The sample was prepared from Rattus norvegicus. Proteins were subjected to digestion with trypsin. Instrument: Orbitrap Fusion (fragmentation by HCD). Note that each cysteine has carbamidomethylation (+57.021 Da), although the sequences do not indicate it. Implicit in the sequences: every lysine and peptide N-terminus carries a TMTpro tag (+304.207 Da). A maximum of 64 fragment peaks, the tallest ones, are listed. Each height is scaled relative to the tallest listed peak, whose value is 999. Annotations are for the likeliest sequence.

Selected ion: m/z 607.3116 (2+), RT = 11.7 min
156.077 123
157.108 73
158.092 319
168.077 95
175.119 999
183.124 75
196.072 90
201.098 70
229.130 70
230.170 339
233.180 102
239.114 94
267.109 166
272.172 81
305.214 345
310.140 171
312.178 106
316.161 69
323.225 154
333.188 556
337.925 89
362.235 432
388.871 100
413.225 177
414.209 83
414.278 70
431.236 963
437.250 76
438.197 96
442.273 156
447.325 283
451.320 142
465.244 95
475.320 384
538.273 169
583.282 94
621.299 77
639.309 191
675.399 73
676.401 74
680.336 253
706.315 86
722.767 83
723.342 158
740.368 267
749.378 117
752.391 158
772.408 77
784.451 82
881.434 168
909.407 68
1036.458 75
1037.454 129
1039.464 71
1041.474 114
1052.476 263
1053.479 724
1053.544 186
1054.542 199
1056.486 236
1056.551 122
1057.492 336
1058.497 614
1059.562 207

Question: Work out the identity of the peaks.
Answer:
ion	m/z
y1 +R	175.119
y3 +SA	333.188
y7	749.378
b1 +C	465.244
b3 +SS	639.309
b4 +L	752.391
b5 +E	881.434
y1-H2O	157.108
y1-NH3	158.092
y2-NH3	229.130
y3-NH3	316.161
b3-H2O	621.299
a1	437.250
intact tag	305.214

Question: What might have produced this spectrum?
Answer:
1. CSSLESAR - high, 95%

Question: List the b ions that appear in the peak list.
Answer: b1, b3, b4 and b5.